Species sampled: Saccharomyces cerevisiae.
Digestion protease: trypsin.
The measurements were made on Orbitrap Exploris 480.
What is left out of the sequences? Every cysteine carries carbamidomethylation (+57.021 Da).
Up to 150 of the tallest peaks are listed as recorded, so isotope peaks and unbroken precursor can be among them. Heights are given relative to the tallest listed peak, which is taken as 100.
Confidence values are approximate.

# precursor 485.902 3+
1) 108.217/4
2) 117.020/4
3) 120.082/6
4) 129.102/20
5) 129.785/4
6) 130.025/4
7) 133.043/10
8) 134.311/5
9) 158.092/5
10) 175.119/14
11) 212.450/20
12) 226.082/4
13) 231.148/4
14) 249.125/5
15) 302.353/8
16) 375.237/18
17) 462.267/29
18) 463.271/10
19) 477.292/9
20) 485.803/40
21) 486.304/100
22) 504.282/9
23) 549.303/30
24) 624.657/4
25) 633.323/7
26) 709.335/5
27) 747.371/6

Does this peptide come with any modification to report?
Nope.

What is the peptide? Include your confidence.
KVFEENCSSSLR
Confidence: 0.99

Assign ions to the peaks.
y1 = 175.119, y4 = 462.267, y5 = 549.303, y6 = 709.335, b3 = 375.237, b4 = 504.282, b5 = 633.323, b6 = 747.371, y1-17 = 158.092, Imm-F = 120.082, Imm-C(cam) = 133.043, y4 13C = 463.271

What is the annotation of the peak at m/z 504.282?
m/z 504.282 = b4; the first 4 residues (KVFE), charge 1+.

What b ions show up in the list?
b3, b4, b5 and b6.

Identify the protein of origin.
Calcium-transporting ATPase 2 (PMC1, P38929), residues 485 to 496.

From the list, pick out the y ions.
y1, y4, y5 and y6.